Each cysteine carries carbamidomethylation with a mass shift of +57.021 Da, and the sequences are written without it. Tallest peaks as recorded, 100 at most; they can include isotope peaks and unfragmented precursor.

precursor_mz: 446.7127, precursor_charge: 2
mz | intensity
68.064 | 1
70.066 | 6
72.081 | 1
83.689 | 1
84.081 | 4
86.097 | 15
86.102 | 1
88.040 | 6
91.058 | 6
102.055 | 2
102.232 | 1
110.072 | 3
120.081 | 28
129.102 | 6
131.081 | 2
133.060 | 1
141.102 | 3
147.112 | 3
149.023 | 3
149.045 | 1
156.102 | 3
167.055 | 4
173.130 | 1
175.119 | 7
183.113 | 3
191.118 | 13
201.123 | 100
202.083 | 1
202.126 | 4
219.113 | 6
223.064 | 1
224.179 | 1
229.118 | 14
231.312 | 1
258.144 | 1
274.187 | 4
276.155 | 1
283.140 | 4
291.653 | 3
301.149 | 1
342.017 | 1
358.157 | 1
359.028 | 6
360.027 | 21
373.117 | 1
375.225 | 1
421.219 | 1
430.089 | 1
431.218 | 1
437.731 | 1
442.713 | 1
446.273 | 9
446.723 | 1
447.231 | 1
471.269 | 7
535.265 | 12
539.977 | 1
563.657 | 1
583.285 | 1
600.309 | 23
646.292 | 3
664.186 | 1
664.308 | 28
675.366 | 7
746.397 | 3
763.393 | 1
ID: DIENM(+15.99)VR (confident, 99%)
Modifications: oxidation on M5 | Elemental formula: C35H61N11O14S | Calculated monoisotopic mass: 891.4120 Da | Precursor error: -1.3 ppm | Bond coverage: 5 of 6 | Residues whose order the peaks leave open: D1-I2
Explained peaks: 175.119 y1, 274.187 y2, 421.219 y3, 535.265 y4, 664.308 y5, 229.118 b2, 358.157 b3, 471.269 y4-CH4SO, 600.309 y5-CH4SO, 646.292 y5-H2O, 88.040 a1, 201.123 a2, 72.081 imm V, 86.097 imm L/I, 102.055 imm E, 202.126 a2 isotope

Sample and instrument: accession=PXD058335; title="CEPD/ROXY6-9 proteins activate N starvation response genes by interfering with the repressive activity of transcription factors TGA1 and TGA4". The sample material stems from Arabidopsis thaliana. Sample details: strain: Col-0; material: root; treatment: biotin 150 µM, 1 h; extract: streptavidin pull-down of biotinylated proteins. Proteins were cut into peptides with trypsin. MS instrument: Q Exactive HF. Where isotope peaks gave a fragment's charge, it was converted to its singly charged m/z.